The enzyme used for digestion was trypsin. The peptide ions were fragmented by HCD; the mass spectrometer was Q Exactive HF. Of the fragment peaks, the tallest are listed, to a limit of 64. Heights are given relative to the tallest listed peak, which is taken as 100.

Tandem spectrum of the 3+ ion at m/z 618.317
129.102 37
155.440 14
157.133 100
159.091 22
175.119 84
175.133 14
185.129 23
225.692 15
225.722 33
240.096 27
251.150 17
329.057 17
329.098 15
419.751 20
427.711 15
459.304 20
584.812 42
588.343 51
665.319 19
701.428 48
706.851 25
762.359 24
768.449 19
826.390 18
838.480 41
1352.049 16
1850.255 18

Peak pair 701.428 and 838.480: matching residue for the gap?
The observed gap, 137.052, agrees with the residue mass of histidine (H), 137.059.

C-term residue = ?
Arginine (R)

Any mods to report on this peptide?
No, nothing to report.

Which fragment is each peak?
175.119 [y_1], 459.304 [y_4], 588.343 [y_5], 701.428 [y_6], 838.480 [y_7], 419.751 [y_7++], 584.812 [y_10++], 706.851 [y_12++], 185.129 [b_2], 762.359 [y_13-NH3++], 826.390 [y_14-NH3++], 157.133 [a_2], 251.150 [int(HI)], 159.091 [imm W]

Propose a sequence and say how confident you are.
AIQQEDGSWHIEGVKR
Conf.: almost certain

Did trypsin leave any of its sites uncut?
No cut occurred after K15, so the count is 1.

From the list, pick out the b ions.
b2.

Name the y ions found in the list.
y1, y4, y5, y6, y7, y10 and y12.

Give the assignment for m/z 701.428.
m/z 701.428: y_6, the last 6 residues (IEGVKR), charge 1+.